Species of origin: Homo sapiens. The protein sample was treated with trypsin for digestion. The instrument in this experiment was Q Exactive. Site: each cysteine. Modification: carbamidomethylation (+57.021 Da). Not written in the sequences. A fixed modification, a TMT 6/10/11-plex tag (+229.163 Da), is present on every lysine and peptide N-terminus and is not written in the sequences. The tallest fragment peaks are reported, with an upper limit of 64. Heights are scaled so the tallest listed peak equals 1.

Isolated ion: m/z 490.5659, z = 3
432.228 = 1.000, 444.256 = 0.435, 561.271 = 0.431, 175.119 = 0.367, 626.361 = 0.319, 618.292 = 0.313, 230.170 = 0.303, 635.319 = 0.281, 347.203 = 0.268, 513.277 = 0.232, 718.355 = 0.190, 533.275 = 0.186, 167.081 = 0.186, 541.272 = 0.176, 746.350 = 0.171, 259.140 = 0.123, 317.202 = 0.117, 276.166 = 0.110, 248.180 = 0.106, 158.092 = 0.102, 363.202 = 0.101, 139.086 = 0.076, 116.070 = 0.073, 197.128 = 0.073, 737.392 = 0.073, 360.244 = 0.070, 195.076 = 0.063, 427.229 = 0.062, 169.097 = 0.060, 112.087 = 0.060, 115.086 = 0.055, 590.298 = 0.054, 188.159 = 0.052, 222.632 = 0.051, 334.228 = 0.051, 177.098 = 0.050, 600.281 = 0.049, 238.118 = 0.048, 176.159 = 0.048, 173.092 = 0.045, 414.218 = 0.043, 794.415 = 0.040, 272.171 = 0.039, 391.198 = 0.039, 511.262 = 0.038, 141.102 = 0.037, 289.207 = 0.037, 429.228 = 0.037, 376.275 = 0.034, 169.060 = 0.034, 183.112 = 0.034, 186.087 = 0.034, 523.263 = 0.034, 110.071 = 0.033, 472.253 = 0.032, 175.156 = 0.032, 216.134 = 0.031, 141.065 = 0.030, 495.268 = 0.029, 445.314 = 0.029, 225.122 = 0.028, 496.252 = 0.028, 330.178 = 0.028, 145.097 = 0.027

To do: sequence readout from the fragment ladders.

The 3+ precursor ion, m/z 490.5659, has neutral mass 1468.676 Da.

Stepping through the y ions from the C-terminus, beginning from water plus a proton (19.018):
y1 175.119: +156.101 = R
y2 276.166: +101.047 = T
y3 347.203: +71.037 = A
y4 444.256: +97.053 = P
MH+ - last y ion: 1025.43 = an unassigned stretch

From the N-terminus, the b series, with one proton (1.007) as its origin:
b1 317.202: +316.195 = S with the terminal +229.16
b2 432.228: +115.026 = D
b3 561.271: +129.043 = E
b4 618.292: +57.021 = G
b5 746.350: +128.058 = Q

The complement of y 444.256 lies 280.08 from b 746.350: an unassigned stretch

From these steps alone: SDEGQ[280.08]PATR.

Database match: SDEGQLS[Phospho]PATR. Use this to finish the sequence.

LS[Phospho] weighs 280.082, for the gap of 280.08.
The whole peptide comes to 1468.676 Da, against 1468.676 measured.

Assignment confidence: 99%
Annotation: immonium R-NH3 at 112.087, internal PA-CO at 141.102, internal AT-CO at 145.097, y1-NH3 at 158.092, internal PA at 169.097, internal AT at 173.092, y1 at 175.119, internal GQ at 186.087, y4++ at 222.632, intact tag at 230.170, y2-NH3 at 259.140, y2 at 276.166, a1 at 289.207, b1 at 317.202, y3-NH3 at 330.178, y3 at 347.203, b2-H2O at 414.218, y4-NH3 at 427.229, b2 at 432.228, y4 at 444.256, y5-H3PO4 at 513.277, a3 at 533.275, b3 at 561.271, a4 at 590.298, b4-H2O at 600.281, b4 at 618.292, y6-H3PO4 at 626.361, a5 at 718.355, b5 at 746.350